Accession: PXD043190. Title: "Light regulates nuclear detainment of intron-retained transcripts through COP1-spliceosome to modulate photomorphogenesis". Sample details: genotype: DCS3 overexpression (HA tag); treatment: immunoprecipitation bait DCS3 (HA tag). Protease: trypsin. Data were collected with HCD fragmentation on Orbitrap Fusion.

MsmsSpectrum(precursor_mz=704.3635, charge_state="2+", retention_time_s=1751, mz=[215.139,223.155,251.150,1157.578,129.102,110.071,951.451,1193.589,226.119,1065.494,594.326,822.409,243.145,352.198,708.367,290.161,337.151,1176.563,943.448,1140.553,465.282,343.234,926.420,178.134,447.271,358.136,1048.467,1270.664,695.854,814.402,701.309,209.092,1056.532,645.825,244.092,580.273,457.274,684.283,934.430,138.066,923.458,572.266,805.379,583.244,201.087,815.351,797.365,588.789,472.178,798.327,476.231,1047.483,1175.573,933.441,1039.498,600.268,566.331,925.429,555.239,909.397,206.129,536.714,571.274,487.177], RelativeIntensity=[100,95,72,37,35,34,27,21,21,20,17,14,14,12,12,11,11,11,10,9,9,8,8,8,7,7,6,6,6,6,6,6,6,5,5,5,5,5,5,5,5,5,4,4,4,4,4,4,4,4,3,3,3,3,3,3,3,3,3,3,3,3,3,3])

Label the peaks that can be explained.
110.071 immonium H
215.139 y2
223.155 a2
243.145 internal NK
244.092 internal EN
251.150 b2
343.234 y3
352.198 b3
358.136 internal ENN
447.271 b4-H2O
457.274 y4
465.282 b4
472.178 internal NNEN
476.231 b8²⁺
487.177 internal ENNE
566.331 a5
588.789 b10-NH3²⁺
594.326 b5
645.825 b11²⁺
695.854 parent-NH3²⁺
708.367 b6
805.379 b7-NH3
814.402 y7
822.409 b7
923.458 a8
925.429 y8-H2O
926.420 y8-NH3
933.441 b8-H2O
934.430 b8-NH3
943.448 y8
951.451 b8
1039.498 y9-NH3
1047.483 b9-H2O
1048.467 b9-NH3
1056.532 y9
1065.494 b9
1140.553 y10-NH3
1157.578 y10
1175.573 b10-H2O
1176.563 b10-NH3
1193.589 b10
1270.664 y11

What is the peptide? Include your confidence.
HITLENNENKPV (99%)

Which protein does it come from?
YTH domain-containing protein ECT2 (ECT2, Q9LJE5), residues 547 to 558 (shared; other genes: 7).